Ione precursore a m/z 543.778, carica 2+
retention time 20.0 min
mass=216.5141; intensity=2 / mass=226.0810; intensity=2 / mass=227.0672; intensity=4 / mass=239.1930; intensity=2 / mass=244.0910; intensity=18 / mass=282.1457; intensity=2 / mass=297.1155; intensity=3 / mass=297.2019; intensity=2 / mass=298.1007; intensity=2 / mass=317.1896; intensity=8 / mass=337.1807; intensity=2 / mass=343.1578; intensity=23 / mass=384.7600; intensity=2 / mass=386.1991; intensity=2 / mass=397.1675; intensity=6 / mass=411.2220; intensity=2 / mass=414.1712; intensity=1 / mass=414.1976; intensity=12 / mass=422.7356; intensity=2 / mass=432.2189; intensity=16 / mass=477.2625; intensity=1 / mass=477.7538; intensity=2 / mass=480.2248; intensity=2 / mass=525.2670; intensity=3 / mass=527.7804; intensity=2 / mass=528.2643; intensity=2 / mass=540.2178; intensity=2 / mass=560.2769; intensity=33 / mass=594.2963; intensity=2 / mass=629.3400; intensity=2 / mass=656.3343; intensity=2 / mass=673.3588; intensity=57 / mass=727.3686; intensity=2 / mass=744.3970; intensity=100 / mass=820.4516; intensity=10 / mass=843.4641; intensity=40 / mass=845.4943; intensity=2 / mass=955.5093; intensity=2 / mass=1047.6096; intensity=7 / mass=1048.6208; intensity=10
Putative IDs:
1. DQVAIQDAAR (almost certain)
Chemical formula: C44H75N15O17 | Intensity explained: 84% | From protein: Acyl-CoA dehydrogenase, short-chain specific (CCNA_01412, A0A0H3C6G8) | Position in protein: 10-19 | Precursor neutral mass: 1085.541 Da | Termini: one end was not made by the enzyme | Residues whose order the peaks leave open: D1-Q2, A8-R10
Assigned peaks: y3 317.1896, y4 432.2189, y5 560.2769, y6 673.3588, y6++ 337.1807, y7 744.3970, y8 843.4641, b2 244.0910, b3 343.1578, b4 414.1976, y6-NH3 656.3343, y7-NH3 727.3686, y9-H2O++ 477.2625, y9-NH3++ 477.7538, b2-H2O 226.0810, b2-NH3 227.0672, b4-NH3 397.1675, a4 386.1991

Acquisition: This sample is of Caulobacter vibrioides NA1000 origin. Recorded for this sample: strain: NA1000; medium: PYE. The proteins underwent trypsin digestion. Source instrument: timsTOF Pro.